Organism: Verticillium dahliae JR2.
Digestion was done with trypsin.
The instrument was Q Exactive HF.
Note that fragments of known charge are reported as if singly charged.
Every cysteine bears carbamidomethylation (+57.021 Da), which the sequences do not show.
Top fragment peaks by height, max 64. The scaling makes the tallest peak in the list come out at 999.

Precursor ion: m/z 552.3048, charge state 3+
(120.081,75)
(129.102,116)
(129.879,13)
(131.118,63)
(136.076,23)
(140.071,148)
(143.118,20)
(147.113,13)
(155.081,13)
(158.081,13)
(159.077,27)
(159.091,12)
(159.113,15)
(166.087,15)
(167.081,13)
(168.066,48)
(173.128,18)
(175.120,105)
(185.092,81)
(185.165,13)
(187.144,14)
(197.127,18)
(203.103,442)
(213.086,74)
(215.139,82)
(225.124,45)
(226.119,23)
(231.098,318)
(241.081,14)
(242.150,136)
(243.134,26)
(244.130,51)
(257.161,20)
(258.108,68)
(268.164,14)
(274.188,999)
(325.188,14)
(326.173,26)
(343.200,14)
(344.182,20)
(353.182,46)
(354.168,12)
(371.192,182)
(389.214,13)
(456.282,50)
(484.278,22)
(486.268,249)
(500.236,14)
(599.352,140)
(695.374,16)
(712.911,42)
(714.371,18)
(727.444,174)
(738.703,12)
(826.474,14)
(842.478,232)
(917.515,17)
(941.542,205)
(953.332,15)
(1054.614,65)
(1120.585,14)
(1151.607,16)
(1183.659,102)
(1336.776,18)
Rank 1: TELQEIVDKLPDVR
Confidence: 99%
Modified residues: none
Formula: C72H123N19O25
Precursor error: -0.7 ppm
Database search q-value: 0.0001
From protein: ATP-dependent RNA helicase (BJF96_g3475, A0A444S998)
Location: 259-272
Protein's organism: Verticillium dahliae
Neutral mass: 1653.893 Da
Order not fixed by the main ion series: T1-E2, E5-I6
What each peak is:
ion	m/z
y1	175.120
a2	203.103
b2-18	213.086
EL-28 internal	215.139
EL-18 internal	225.124
b2	231.098
LQ internal	242.150
EL internal	243.134
DK internal	244.130
y2-17	257.161
QE internal	258.108
y2	274.188
b3-18	326.173
VDK internal	343.200
b3	344.182
ELQ-18 internal	353.182
ELQ internal	371.192
y3	389.214
IVDK internal	456.282
LQEI internal	484.278
y4	486.268
ELQE internal	500.236
y5	599.352
y12(2+)	712.911
b6	714.371
y6	727.444
y7	842.478
y8	941.542
y10	1183.659